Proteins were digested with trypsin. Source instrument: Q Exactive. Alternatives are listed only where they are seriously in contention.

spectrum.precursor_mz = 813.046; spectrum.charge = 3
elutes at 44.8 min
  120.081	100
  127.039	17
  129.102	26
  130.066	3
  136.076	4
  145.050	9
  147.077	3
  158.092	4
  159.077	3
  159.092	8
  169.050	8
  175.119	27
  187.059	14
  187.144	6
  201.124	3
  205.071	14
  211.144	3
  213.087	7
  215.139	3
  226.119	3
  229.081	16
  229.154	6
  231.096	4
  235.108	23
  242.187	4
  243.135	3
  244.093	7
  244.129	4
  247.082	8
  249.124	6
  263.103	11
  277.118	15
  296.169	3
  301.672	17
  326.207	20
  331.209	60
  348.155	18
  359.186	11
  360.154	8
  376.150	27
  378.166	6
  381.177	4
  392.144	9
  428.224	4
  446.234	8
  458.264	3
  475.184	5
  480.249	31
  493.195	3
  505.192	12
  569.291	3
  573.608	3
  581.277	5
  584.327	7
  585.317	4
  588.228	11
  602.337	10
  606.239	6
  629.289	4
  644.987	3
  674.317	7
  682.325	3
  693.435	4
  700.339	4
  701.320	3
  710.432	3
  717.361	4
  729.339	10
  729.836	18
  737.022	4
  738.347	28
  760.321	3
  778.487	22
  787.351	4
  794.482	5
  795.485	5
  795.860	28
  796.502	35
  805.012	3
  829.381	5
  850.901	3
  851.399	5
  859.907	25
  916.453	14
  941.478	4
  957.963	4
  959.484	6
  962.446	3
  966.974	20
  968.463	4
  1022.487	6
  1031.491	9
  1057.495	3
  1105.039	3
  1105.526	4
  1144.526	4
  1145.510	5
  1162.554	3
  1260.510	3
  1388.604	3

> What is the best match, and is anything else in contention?
(ac)-ADFETLKDQWSDIEDRDGVR, 0.99

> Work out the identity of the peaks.
120.081 is immonium F, 158.092 is y_1-NH3, 159.092 is immonium W, 175.119 is y_1, 187.144 is int. TL-CO, 213.087 is int. ET-H2O, 215.139 is int. TL, 229.081 is b_2, 231.096 is int. ET, 235.108 is int. DF-CO, 242.187 is int. LK, 243.135 is int. IE, 244.093 is int. DQ, 244.129 is int. KD, 249.124 is int. FE-CO, 263.103 is int. DF, 277.118 is int. FE, 301.672 is y_5^2, 331.209 is y_3, 348.155 is a_3, 359.186 is y_6^2, 360.154 is int. FET-H2O, 376.150 is b_3, 378.166 is int. FET, 392.144 is int. DFE, 428.224 is y_4-H2O, 446.234 is y_4, 458.264 is int. TLKD, 480.249 is y_8^2, 493.195 is int. DFET, 505.192 is b_4, 581.277 is y_10^2, 584.327 is y_5-H2O, 588.228 is b_5-H2O, 602.337 is y_5, 606.239 is b_5, 674.317 is y_11^2, 700.339 is y_6-NH3, 701.320 is b_6-H2O, 717.361 is y_6, 729.339 is y_12-H2O^2, 729.836 is y_12-NH3^2, 737.022 is y_18^3, 738.347 is y_12^2, 795.860 is y_13^2, 829.381 is y_7-NH3, 850.901 is y_14-H2O^2, 851.399 is y_14-NH3^2, 859.907 is y_14^2, 916.453 is y_15^2, 941.478 is y_8-H2O, 957.963 is y_16-H2O^2, 959.484 is y_8, 962.446 is b_8, 966.974 is y_16^2, 1022.487 is y_17-H2O^2, 1031.491 is y_17^2, 1057.495 is y_9-NH3, 1105.039 is y_18^2, 1144.526 is y_10-NH3